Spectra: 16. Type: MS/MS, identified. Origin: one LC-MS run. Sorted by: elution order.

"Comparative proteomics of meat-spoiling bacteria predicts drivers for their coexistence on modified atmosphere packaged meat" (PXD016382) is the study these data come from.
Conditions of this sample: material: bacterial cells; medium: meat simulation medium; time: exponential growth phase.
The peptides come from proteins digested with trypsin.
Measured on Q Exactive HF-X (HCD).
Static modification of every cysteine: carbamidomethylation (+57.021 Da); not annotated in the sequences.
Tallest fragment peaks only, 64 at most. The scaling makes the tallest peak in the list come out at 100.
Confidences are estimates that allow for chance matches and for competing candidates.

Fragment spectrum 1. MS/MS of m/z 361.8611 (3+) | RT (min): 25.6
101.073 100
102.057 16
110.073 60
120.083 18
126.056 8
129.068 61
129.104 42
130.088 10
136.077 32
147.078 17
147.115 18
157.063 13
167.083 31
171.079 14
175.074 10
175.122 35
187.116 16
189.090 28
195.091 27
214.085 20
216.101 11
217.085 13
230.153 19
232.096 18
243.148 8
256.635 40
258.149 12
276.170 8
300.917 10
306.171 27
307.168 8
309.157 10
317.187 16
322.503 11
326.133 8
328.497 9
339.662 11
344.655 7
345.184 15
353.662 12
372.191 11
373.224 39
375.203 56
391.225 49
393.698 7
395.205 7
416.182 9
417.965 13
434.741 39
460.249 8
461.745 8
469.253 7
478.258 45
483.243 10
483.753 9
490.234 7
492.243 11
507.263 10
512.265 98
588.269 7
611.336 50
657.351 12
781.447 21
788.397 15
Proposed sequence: GASSGLVHAER
Est. probability: 99%
Next best: none in contention
Ions assigned: 101.07: a2, 102.06: imm(E), 110.07: imm(H), 129.07: b2, 147.08: int. SS-CO, 157.06: int. SS-H2O, 175.07: int. SS, 175.12: y1, 214.09: int. SSG-H2O, 216.10: b3, 232.10: int. SSG, 256.64: y4^2, 258.15: int. SGL, 306.17: y5^2, 345.18: int. SSGL, 375.20: y3, 391.23: y7^2, 434.74: y8^2, 469.25: y9-H2O^2, 478.26: y9^2, 512.27: y4, 611.34: y5, 781.45: y7

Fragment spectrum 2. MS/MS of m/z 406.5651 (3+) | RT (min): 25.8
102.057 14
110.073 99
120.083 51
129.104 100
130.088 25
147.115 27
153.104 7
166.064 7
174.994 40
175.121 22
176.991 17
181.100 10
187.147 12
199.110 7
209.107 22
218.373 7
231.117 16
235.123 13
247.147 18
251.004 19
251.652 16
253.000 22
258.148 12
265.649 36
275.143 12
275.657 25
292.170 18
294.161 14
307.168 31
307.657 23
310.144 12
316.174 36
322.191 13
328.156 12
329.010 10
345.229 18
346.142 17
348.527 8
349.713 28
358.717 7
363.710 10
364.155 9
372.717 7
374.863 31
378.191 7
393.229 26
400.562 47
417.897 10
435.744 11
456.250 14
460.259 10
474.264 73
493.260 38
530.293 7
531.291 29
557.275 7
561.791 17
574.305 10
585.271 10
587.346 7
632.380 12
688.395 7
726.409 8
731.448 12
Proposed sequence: HAIAHTIPTEK
Est. probability: 99%
Next best: none in contention
Ions assigned: 102.06: imm(E), 110.07: imm(H), 129.10: y1-H2O, 130.09: y1-NH3, 147.12: y1, 209.11: b2, 258.15: y2-H2O, 265.65: b5^2, 307.17: b6-H2O^2, 310.14: int. PTE-H2O, 316.17: b6^2, 322.19: b3, 328.16: int. PTE, 363.71: b7-H2O^2, 372.72: b7^2, 393.23: b4, 400.56: precursor-H2O^3, 456.25: y4-H2O, 474.26: y4, 530.29: b5, 587.35: y5, 688.40: y6, 726.41: b7-H2O

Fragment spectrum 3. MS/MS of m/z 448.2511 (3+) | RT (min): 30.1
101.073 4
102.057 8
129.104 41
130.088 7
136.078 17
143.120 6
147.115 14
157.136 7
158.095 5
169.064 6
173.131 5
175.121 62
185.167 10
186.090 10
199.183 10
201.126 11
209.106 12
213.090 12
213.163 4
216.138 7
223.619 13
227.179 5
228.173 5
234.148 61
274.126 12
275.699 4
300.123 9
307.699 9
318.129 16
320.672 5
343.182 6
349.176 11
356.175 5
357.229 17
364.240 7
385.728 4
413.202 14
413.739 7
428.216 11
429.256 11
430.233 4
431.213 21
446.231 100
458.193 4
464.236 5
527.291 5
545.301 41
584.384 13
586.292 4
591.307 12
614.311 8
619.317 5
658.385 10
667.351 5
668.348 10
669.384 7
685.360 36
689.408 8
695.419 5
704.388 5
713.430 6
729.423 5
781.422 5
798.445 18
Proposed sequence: VKEEQAIVPDSK
Est. probability: 99%
Next best: none in contention
Ions assigned: 101.07: imm(Q), 102.06: imm(E), 129.10: y1-H2O, 130.09: y1-NH3, 147.12: y1, 185.17: int. IV-CO, 213.09: int. PD, 213.16: int. IV, 216.14: y2-H2O, 223.62: y4^2, 228.17: b2, 234.15: y2, 300.12: int. PDS, 343.18: b6^2, 349.18: y3, 428.22: y4-H2O, 446.23: y4, 458.19: int. EEQA, 527.29: y5-H2O, 545.30: y5, 658.39: y6, 667.35: b6-H2O, 685.36: b6, 729.42: y7, 781.42: b7-NH3, 798.45: b7

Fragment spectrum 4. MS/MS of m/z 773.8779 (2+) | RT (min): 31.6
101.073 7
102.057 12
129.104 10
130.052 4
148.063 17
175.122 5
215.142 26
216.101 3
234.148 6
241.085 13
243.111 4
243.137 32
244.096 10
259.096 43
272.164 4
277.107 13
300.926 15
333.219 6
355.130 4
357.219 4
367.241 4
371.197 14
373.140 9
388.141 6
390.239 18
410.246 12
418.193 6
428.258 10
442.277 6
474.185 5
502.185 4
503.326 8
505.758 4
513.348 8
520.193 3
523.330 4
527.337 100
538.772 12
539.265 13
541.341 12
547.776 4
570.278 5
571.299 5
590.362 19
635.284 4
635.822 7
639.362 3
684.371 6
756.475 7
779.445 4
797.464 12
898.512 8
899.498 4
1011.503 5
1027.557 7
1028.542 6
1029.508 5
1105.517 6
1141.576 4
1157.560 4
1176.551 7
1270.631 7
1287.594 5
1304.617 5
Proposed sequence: IEQANKLTENEEE
Est. probability: 99%
Next best: none in contention
Ions assigned: 101.07: imm(Q), 102.06: imm(E), 130.05: y1-H2O, 148.06: y1, 215.14: a2, 243.14: b2, 259.10: y2-H2O, 277.11: y2, 355.13: int. ENE-H2O, 371.20: b3, 373.14: int. ENE, 388.14: y3-H2O, 474.19: int. TENE, 502.19: y4-H2O, 520.19: y4, 571.30: b10^2, 635.82: b11^2, 684.37: b6, 779.45: b7-H2O, 797.46: b7, 898.51: b8, 1027.56: b9, 1105.52: y9, 1176.55: y10, 1270.63: b11, 1287.59: y11-NH3, 1304.62: y11

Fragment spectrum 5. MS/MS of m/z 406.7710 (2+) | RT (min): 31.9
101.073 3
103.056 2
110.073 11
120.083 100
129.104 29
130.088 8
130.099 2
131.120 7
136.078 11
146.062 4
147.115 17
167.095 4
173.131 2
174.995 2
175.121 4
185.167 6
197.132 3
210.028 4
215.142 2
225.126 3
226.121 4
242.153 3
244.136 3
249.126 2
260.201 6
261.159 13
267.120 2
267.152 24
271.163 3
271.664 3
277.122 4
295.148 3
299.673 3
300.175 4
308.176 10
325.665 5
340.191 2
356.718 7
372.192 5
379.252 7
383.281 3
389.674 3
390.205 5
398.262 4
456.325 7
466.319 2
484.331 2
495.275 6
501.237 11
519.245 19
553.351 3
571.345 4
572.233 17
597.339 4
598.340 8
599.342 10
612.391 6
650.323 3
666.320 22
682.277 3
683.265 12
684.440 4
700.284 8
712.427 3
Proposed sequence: KLDPVIK
Est. probability: 90%
Next best: none in contention
Ions assigned: 129.10: y1-H2O, 130.09: y1-NH3, 147.12: y1, 260.20: y2, 340.19: b3-NH3, 398.26: precursor-NH3^2, 456.33: y4, 684.44: y6
Looks chimeric with: RLLTQLPNHK, 3+, precursor 407.25. Ions: 383.28: b3, 484.33: b4, 495.28: y4, 612.39: b5

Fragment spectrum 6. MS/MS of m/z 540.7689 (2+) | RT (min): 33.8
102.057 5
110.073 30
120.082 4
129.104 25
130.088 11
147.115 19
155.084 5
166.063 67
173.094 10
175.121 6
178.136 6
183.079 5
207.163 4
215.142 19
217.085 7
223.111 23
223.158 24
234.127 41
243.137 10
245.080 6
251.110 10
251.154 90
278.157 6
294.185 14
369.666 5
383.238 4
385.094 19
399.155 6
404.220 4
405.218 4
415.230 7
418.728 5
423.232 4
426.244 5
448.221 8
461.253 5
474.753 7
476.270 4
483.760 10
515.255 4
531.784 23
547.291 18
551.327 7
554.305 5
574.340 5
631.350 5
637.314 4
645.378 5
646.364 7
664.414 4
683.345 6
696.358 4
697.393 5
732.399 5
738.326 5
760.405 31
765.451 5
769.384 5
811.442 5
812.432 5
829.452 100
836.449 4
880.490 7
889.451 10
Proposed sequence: DEAKDMIMK
Est. probability: 90%
Next best: none in contention
Ions assigned: 102.06: imm(E), 129.10: y1-H2O, 130.09: y1-NH3, 147.12: y1, 217.09: a2, 245.08: b2, 278.16: y2, 418.73: y7^2, 637.31: y5, 836.45: y7
Looks chimeric with: EADTLKEFK, 2+, precursor 540.79. Ions: 294.19: y2, 423.23: y3, 551.33: y4, 664.41: y5, 880.49: y7

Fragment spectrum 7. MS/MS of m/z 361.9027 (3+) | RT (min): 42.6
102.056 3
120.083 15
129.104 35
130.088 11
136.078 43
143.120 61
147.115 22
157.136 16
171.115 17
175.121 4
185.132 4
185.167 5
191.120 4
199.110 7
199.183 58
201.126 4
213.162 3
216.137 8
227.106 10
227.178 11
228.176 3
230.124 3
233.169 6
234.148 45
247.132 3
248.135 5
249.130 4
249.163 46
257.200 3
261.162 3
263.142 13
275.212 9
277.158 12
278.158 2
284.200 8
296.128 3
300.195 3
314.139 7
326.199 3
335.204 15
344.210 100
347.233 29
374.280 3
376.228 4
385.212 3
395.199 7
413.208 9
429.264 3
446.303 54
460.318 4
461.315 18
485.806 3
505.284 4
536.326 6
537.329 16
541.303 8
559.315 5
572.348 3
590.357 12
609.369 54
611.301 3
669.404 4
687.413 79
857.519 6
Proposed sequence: LLGLPESVKK
Est. probability: 99%
Next best: none in contention
Ions assigned: 102.06: imm(E), 129.10: y1-H2O, 130.09: y1-NH3, 147.12: y1, 199.18: a2, 227.18: b2, 257.20: y2-H2O, 275.21: y2, 284.20: b3, 296.13: int. PES-H2O, 314.14: int. PES, 335.20: y6-H2O^2, 344.21: y6^2, 374.28: y3, 413.21: int. PESV, 429.26: y8^2, 461.32: y4, 485.81: y9^2, 541.30: int. PESVK, 572.35: y5-H2O, 590.36: y5, 669.40: y6-H2O, 687.41: y6, 857.52: y8

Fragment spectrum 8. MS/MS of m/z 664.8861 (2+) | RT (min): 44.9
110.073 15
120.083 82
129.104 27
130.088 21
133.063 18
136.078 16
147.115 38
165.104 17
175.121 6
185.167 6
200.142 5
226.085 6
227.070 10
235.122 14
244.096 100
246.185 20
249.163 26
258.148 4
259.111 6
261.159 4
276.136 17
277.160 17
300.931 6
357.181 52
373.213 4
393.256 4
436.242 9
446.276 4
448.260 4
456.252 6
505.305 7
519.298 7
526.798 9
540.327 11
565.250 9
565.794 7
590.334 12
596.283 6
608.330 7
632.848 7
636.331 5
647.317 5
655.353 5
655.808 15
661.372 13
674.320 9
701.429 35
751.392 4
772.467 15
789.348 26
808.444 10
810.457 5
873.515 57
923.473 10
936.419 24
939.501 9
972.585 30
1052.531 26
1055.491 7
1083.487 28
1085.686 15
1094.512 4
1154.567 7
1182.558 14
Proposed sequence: DQLVTAPVGTSLK
Est. probability: 99%
Next best: none in contention
Ions assigned: 129.10: y1-H2O, 130.09: y1-NH3, 147.12: y1, 226.09: b2-H2O, 227.07: b2-NH3, 244.10: b2, 258.15: int. VGT, 357.18: b3, 456.25: b4, 505.31: y5, 701.43: y7, 772.47: y8, 873.52: y9, 972.59: y10, 1052.53: b11-NH3
Looks chimeric with: FQEDFAAAATTR, 2+, precursor 664.33. Ions: 175.12: y1, 276.14: b2, 448.26: y4, 519.30: y5, 590.33: y6, 661.37: y7, 808.44: y8, 923.47: y9

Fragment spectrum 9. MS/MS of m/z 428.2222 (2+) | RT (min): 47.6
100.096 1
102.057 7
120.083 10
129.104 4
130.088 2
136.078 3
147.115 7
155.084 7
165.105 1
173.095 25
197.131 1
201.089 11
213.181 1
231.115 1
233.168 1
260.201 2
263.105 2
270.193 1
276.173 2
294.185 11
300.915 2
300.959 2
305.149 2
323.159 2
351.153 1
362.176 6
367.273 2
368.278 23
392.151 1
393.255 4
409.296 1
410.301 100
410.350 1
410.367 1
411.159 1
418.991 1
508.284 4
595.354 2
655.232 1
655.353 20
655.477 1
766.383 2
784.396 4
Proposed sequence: AEFDVFK
Est. probability: 99%
Next best: none in contention
Ions assigned: 102.06: imm(E), 120.08: imm(F), 129.10: y1-H2O, 130.09: y1-NH3, 147.12: y1, 173.10: a2, 201.09: b2, 276.17: y2-H2O, 294.19: y2, 362.18: int. FDV, 392.15: int. EFD, 393.26: y3, 508.28: y4, 655.35: y5, 766.38: y6-H2O, 784.40: y6

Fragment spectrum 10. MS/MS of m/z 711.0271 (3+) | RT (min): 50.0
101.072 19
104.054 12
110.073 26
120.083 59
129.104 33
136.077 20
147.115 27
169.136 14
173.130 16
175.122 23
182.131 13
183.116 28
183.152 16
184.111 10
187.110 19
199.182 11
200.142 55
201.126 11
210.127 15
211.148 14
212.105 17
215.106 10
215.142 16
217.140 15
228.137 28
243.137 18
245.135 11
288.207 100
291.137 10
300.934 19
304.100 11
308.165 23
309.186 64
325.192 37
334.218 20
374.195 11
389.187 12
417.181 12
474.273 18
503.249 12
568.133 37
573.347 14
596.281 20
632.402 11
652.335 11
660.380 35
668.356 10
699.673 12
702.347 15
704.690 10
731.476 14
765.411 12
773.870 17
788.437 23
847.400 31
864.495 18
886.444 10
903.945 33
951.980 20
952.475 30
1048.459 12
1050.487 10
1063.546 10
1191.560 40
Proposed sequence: NPIIFAFHPSAQNCSAASAK
Est. probability: 90%
Next best: none in contention
Ions assigned: 101.07: imm(Q), 110.07: imm(H), 120.08: imm(F), 129.10: y1-H2O, 147.12: y1, 184.11: a2, 200.14: y2-H2O, 201.13: y2-NH3, 212.11: b2, 308.17: b3-NH3, 325.19: b3, 503.25: int. FAFH, 596.28: y12^2, 773.87: y15^2, 847.40: y16^2, 903.95: y17^2, 951.98: y18-NH3^2, 952.48: y18-NH3^2 isotope, 1191.56: y12

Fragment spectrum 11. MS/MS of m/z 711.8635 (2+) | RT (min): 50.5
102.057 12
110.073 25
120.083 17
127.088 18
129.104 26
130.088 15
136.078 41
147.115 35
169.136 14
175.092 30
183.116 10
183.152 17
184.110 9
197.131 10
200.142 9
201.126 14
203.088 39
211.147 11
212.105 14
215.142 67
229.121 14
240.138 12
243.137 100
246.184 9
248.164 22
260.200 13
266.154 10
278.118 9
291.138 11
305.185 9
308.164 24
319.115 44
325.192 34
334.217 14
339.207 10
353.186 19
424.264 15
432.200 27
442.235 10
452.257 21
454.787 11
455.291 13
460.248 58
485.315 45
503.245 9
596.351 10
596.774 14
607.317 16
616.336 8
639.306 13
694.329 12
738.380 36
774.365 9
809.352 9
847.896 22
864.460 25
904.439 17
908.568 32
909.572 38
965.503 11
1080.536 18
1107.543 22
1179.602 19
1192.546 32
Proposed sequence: AMIDQGSLFPDTK
Est. probability: 99%
Next best: none in contention
Ions assigned: 120.08: imm(F), 129.10: y1-H2O, 130.09: y1-NH3, 147.12: y1, 175.09: a2, 203.09: b2, 248.16: y2, 442.24: y4-H2O, 460.25: y4, 607.32: y5, 864.46: y8, 1107.54: y10

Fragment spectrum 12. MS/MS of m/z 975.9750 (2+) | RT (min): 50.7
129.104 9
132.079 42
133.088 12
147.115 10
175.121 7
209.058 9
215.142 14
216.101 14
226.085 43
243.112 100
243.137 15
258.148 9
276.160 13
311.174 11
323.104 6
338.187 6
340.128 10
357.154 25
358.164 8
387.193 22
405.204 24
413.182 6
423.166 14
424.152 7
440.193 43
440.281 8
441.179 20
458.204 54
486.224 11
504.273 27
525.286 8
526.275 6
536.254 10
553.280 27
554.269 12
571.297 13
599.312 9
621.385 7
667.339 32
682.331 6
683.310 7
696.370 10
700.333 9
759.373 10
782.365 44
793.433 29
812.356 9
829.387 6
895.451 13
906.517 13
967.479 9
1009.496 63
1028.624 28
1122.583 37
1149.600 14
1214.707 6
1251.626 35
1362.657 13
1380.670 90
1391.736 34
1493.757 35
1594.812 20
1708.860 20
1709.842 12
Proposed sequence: NQNTIEEINIDYVEEK
Est. probability: 90%
Next best: none in contention
Ions assigned: 129.10: y1-H2O, 147.12: y1, 215.14: int. TI, 216.10: int. NT, 226.09: b2-NH3, 243.11: b2, 243.14: int. IE, 258.15: y2-H2O, 276.16: y2, 340.13: b3-NH3, 357.15: b3, 358.16: int. VEE, 387.19: y3-H2O, 405.20: y3, 440.19: b4-H2O, 441.18: b4-NH3, 458.20: b4, 486.22: int. EEIN, 504.27: y4, 553.28: b5-H2O, 554.27: b5-NH3, 667.34: y5, 682.33: b6-H2O, 683.31: b6-NH3, 700.33: b6, 782.37: y6, 812.36: b7-NH3, 829.39: b7, 895.45: y7, 1009.50: y8, 1122.58: y9, 1251.63: y10, 1362.66: y11-H2O, 1380.67: y11, 1493.76: y12, 1594.81: y13, 1708.86: y14

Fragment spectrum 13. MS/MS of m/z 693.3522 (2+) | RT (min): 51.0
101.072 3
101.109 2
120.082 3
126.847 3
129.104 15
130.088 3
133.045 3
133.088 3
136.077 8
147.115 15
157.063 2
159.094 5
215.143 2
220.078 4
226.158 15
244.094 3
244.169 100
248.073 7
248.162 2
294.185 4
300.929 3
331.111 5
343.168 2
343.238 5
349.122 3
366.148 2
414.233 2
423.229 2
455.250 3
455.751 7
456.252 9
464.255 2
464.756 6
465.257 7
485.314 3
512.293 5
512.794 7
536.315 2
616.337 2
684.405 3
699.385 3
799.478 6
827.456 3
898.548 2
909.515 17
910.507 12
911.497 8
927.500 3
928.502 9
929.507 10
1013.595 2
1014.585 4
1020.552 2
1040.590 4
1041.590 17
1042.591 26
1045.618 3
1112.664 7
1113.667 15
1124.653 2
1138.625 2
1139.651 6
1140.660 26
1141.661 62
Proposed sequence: CSTQPIYLEFK
Est. probability: 99%
Next best: none in contention
Ions assigned: 101.07: imm(Q), 101.11: imm(K), 120.08: imm(F), 129.10: y1-H2O, 130.09: y1-NH3, 133.05: a1, 136.08: imm(Y), 147.12: y1, 220.08: a2, 248.07: b2, 294.19: y2, 331.11: b3-H2O, 349.12: b3, 423.23: y3, 536.32: y4, 699.39: y5, 909.52: y7, 1020.55: y8-NH3, 1138.63: y9

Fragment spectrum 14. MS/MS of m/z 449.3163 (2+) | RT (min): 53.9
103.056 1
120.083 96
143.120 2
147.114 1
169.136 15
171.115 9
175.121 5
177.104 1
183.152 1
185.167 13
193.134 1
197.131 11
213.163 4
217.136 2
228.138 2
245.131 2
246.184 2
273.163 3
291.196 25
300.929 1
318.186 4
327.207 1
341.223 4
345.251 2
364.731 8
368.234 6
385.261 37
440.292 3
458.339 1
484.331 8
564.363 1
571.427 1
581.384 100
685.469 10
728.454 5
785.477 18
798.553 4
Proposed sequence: VLNLLVVK
Est. probability: 90%
Next best: none in contention
Ions assigned: 147.11: y1, 185.17: a2, 213.16: b2, 246.18: y2, 327.21: b3, 345.25: y3, 440.29: b4, 458.34: y4, 571.43: y5, 685.47: y6, 798.55: y7
Looks chimeric with: LGFPVPIR, 2+, precursor 449.79. Ions: 171.12: b2, 175.12: y1, 318.19: b3, 385.26: y3, 484.33: y4, 581.38: y5, 728.45: y6, 785.48: y7

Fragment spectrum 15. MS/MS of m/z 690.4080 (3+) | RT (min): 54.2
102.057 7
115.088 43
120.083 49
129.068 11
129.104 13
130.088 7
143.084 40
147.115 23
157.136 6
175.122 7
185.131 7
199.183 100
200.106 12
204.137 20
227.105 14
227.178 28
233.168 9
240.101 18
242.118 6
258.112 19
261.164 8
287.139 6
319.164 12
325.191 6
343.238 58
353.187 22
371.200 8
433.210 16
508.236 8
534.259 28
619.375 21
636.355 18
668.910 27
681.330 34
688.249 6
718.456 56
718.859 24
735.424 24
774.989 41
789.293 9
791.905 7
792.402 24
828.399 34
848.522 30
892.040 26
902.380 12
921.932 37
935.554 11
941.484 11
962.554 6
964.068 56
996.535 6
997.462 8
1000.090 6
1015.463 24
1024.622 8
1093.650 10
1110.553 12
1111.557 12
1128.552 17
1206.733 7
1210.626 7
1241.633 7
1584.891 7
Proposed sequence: AAGSSFIVVGRPITLAADPVK
Est. probability: 99%
Next best: none in contention
Ions assigned: 115.09: a2, 120.08: imm(F), 129.10: y1-H2O, 130.09: y1-NH3, 143.08: b2, 147.12: y1, 200.11: b3, 258.11: int. AAD, 287.14: b4, 343.24: y3, 371.20: int. LAAD, 619.38: y12^2, 668.91: y13^2, 774.99: y15^2, 848.52: y16^2, 892.04: y17^2, 935.55: y18^2, 964.07: y19^2, 1024.62: y10

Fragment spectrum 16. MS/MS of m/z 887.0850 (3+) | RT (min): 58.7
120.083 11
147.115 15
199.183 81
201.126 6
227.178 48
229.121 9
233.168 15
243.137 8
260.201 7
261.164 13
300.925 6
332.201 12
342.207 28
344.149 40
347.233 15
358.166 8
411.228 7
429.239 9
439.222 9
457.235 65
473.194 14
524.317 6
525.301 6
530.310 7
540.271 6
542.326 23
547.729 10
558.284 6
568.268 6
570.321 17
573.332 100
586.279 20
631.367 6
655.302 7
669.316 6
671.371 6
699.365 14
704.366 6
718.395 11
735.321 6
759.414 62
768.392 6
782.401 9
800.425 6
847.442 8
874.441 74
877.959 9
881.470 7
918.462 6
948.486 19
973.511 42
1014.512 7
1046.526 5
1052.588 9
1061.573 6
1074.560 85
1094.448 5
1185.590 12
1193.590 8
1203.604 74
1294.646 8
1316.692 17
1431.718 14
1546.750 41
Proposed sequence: M[Oxidation]GYFHADQQLFDEITESTGALNR
Est. probability: 90%
Next best: none in contention
Ions assigned: 120.08: imm(F), 530.31: y5, 547.73: b9^2, 631.37: y6, 718.40: y7, 735.32: b12^2, 847.44: y8, 948.49: y9, 1061.57: y10, 1094.45: b9
Looks chimeric with: FIAFTFQDVSGQIDGK, 2+, precursor 886.95. Ions: 147.12: y1, 261.16: b2, 332.20: b3, 704.37: y7, 918.46: y9, 1046.53: y10, 1193.59: y11, 1294.65: y12